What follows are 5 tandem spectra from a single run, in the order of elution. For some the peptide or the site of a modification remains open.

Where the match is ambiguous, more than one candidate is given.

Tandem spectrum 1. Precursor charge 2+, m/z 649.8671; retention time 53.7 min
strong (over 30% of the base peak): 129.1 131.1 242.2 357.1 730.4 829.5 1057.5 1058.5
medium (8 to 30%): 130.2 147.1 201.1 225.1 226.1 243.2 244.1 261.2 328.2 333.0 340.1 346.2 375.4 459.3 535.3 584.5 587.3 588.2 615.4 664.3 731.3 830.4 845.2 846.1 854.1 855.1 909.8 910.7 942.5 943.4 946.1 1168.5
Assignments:
- y1, 147.1
- y3, 346.2
- y4, 459.3
- y5, 615.4
- y6, 730.4
- y7, 829.5
- y8, 942.5
- y9, 1057.5
- b2, 242.2
- b3, 357.1
- y1-18, 129.1
- y2-17, 201.1
- y3-18, 328.2
- y10-17, 1168.5
- y10-18(2+), 584.5
- b2-17, 225.1
- b3-17, 340.1
- y6 M+1, 731.3
- y7 M+1, 830.4
- y8 M+1, 943.4
- y9 M+1, 1058.5
Likeliest peptide: LQDLVDK(fo)LQAK, 90%
Elemental formula: C57H99N15O19; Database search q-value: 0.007

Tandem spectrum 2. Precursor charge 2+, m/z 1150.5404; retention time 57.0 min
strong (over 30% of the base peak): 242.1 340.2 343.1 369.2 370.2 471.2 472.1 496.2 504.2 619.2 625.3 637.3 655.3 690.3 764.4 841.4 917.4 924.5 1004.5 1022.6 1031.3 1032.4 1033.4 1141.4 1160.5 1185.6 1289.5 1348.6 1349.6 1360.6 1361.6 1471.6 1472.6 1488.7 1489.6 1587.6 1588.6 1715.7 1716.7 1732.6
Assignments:
- y4, 504.2
- y5, 619.2
- y6, 690.3
- y8, 917.4
- y9, 1032.4
- y10, 1160.5
- y11, 1289.5
- y12, 1360.6
- y13, 1488.7
- y14, 1587.6
- y15, 1715.7
- b3, 343.1
- b4, 471.2
- y9 M+1, 1033.4
- y12 M+1, 1361.6
- y14 M+1, 1588.6
- y15 M+1, 1716.7
Likeliest peptide: NDLQLQVQAEQDNLADAEER via the M+1 peak, 55% / NDLQLQ(deam)VQAEQDNLADAEER, 10% / NDLQLQVQ(deam)AEQDNLADAEER, 10% / NDLQ(deam)LQVQAEQDNLADAEER, 10%

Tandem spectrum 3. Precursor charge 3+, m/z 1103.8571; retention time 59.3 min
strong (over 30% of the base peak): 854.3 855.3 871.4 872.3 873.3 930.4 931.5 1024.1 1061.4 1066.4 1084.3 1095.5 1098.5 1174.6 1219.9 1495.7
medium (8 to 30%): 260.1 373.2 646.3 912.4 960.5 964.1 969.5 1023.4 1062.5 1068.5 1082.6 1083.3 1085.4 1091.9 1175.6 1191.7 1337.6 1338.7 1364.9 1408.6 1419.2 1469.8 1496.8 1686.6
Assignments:
- y2, 260.1
- y3, 373.2
- y6, 646.3
- y9, 930.4
- y10, 1061.4
- y11, 1174.6
- y12, 1337.6
- y13, 1408.6
- y14, 1495.7
- y23(2+), 1219.9
- b7, 872.3
- b8, 969.5
- b9, 1084.3
- b15, 1686.6
- b19(2+), 1068.5
- y9-18, 912.4
- b7-18, 854.3
- b7-17, 855.3
- b9-18, 1066.4
- b7 M+1, 873.3
- y9 M+1, 931.5
- y10 M+1, 1062.5
- b9 M+1, 1085.4
- y11 M+1, 1175.6
- y12 M+1, 1338.7
- y14 M+1, 1496.8
Likeliest peptide: Q(deam)REEQAEPDGTEEADKSAYLMGLNSADLLK, 40% / QREEQ(deam)AEPDGTEEADKSAYLMGLNSADLLK, 30% / QREEQAEPDGTEEADKSAYLMGLNSADLLK via the M+1 peak, 20%

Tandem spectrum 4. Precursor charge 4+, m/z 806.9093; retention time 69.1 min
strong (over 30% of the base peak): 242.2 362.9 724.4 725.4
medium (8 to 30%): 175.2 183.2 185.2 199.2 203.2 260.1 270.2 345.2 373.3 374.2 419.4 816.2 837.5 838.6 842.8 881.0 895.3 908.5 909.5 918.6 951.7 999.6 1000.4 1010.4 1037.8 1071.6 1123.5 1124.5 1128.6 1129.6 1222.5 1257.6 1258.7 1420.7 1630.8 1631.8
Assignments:
- y1, 175.2
- y6, 724.4
- y6(2+), 362.9
- y7, 837.5
- y8, 908.5
- y9, 1071.6
- y10, 1128.6
- y11, 1257.6
- y12, 1420.7
- y14, 1630.8
- y14(2+), 816.2
- y23(3+), 842.8
- y24(3+), 881.0
- y25(3+), 918.6
- y26(3+), 951.7
- b2, 203.2
- b3, 260.1
- b4, 373.3
- b2-18, 185.2
- b3-18, 242.2
- a4, 345.2
- y3 or y7(2+), 419.4
- y6 M+1, 725.4
- y7 M+1, 838.6
- y8 M+1, 909.5
- y10 M+1, 1129.6
- y14 M+1, 1631.8
Likeliest peptide: TTGIVLDS(fo)GDGVTHNVPIYEGYALPHAIMR, 50% / TTGIVLDSGDGVT(fo)HNVPIYEGYALPHAIMR, 35% / none of these, 15%

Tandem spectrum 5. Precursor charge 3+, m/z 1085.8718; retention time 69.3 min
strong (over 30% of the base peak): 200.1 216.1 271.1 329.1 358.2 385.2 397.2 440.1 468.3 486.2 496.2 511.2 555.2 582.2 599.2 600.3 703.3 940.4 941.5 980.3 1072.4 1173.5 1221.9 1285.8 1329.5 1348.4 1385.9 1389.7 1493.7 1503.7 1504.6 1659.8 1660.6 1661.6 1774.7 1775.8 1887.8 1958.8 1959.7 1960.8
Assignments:
- y6, 703.3
- y8, 941.5
- y9, 1072.4
- y10, 1173.5
- y12, 1389.7
- y13, 1503.7
- y15, 1659.8
- y16, 1774.7
- y17, 1887.8
- y18, 1958.8
- y18(2+), 980.3
- y23(2+), 1221.9
- y24(2+), 1285.8
- y25(2+), 1329.5
- y26(2+), 1385.9
- y28(2+), 1493.7
- b3, 271.1
- b4, 358.2
- b5, 486.2
- b6, 599.2
- b6-17, 582.2
- y13 M+1, 1504.6
- y15 M+1, 1660.6
- y16 M+1, 1775.8
- y18 M+1, 1959.7
Likeliest peptide: AAQSQLSQGDLVVAIDGVNTDTMTHLEAQN(deam)K, 55% / AAQSQLSQGDLVVAIDGVNTDTMTHLEAQ(deam)NK, 35% / none of these, 10%

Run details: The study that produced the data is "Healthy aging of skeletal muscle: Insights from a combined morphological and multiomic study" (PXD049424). Source organism: Homo sapiens. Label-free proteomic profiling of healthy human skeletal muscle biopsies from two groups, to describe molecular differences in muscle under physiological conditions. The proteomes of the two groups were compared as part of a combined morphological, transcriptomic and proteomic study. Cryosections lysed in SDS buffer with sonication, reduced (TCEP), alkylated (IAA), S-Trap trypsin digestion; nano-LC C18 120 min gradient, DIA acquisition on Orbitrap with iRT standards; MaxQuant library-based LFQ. Proteolysis: trypsin. Recorded with HCD fragmentation (instrument: Orbitrap Fusion Lumos). Fragment m/z values are accurate only to about 0.5.